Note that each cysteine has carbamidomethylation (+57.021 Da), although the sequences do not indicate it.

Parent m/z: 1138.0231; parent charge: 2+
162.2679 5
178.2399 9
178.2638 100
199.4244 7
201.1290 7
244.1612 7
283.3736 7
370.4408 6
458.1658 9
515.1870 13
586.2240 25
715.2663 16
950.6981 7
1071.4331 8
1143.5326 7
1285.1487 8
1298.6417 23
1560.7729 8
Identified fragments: 1298.6417 y12, 1560.7729 y14, 458.1658 b4, 515.1870 b5, 586.2240 b6, 715.2663 b7
Rank 1: [+27.9949]-WGDAGAEYVVESTGVFTTTEK [long shot, 35%]; none of these [likely, 65%]
Neutral mass: 2274.032 Da

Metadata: Protease used: trypsin. The spectra come from Orbitrap Fusion Lumos, and fragmentation was by HCD.